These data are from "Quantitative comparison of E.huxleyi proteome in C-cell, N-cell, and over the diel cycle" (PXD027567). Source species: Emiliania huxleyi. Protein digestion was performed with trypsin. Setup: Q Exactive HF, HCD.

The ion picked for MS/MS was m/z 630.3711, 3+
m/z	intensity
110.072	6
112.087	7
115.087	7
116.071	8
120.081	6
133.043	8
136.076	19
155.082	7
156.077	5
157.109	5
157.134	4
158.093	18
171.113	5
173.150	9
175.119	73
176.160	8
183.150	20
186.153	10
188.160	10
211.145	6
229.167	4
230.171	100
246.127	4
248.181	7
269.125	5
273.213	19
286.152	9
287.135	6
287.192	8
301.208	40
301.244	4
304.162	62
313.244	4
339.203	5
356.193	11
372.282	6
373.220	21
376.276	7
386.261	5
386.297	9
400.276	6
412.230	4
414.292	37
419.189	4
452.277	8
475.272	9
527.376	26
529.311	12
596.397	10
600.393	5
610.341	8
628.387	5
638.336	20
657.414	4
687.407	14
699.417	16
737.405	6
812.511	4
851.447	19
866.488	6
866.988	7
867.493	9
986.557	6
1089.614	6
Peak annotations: 175.12 = y1 +R | 304.16 = y2 +E | 452.28 = y5²⁺ +LK(tmt)E | 1089.61 = y7 +GE | 301.21 = b1 +(tmt)-A | 414.29 = b2 +I | 527.38 = b3 +L | 687.41 = b4 +C(cam) | 986.56 = b7 +IGE | 157.11 = y1-H2O | 158.09 = y1-NH3 | 286.15 = y2-H2O | 287.14 = y2-NH3 | 273.21 = a1 | 386.30 = a2 | 171.11 = int(IG) | 600.39 = int(ELK(tmt)) | 657.41 = int(GELK(tmt)) | 112.09 = R-NH3 immonium | 133.04 = C(cam) immonium | 230.17 = whole tag
Suggested sequence: (tmt)-AILC(cam)IGELK(tmt)EER
Probability: 99%
Mods: a TMT 6/10/11-plex tag on the N-terminus, carbamidomethylation on C4 and a TMT 6/10/11-plex tag on K9
Monoisotopic mass: 1888.0858 Da
Error: +3.0 ppm
Share of listed intensity explained: 56%
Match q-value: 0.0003
Observed mass: 1888.091 Da
Probably co-isolated: (tmt)-GSTYVGGPLQGLGVPTR (3+, m/z 630.02): 373.22 = y3 | 475.27 = b3 | 529.31 = y5 | 638.34 = b4 | 699.42 = y7 | 737.41 = b5 | 851.45 = b7